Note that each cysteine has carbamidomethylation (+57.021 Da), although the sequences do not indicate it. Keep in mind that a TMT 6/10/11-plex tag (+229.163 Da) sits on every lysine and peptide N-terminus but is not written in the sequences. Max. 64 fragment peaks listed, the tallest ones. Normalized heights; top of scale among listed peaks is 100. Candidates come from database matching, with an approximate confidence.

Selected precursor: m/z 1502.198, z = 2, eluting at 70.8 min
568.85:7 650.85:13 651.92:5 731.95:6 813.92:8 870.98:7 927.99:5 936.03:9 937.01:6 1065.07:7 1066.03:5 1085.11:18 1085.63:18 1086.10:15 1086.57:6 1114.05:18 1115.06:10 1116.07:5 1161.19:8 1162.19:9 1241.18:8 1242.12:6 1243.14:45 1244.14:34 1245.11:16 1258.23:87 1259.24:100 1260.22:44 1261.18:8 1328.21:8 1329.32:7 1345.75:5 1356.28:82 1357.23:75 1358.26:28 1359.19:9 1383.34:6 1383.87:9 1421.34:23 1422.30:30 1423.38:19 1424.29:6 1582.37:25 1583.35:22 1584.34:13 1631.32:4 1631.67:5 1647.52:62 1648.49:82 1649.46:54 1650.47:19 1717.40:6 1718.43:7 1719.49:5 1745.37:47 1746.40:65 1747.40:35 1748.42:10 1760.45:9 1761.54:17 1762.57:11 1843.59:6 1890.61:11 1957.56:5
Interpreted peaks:
568.85,y5
731.95,y6
936.03,y8
1161.19,y10
1258.23,y11
1421.34,y12
1647.52,y14
1760.45,y15
650.85,b3
813.92,b4
870.98,b5
927.99,b6
1114.05,b8
1243.14,b9
1356.28,b10
1582.37,b12
1745.37,b13
1328.21,a10
1717.40,a13
1241.18,y11-NH3 or y22++
651.92,b3 13C
937.01,y8 13C
1115.06,b8 13C
1244.14,b9 13C
1357.23,b10 13C
1583.35,b12 13C
Best match: YEEYGGGEELPEYPPQGFYPAPER (confident, 99%)
PTMs: only the fixed ones; Formula: C136[13C]4H192N29[15N]O44; Monoisotopic mass: 3002.3813 Da; Share of listed intensity explained: 47%; Cleavages seen: 13 of 23; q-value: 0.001; Organism: Homo sapiens

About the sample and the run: Sample from Homo sapiens. Recorded for this sample: material: lens capsule; fraction: 17% acetonitrile elution step. The peptides come from proteins digested with trypsin. MS2 spectra: CID, acquired on Orbitrap Fusion. The fragment scans are low resolution (about ±0.5 m/z).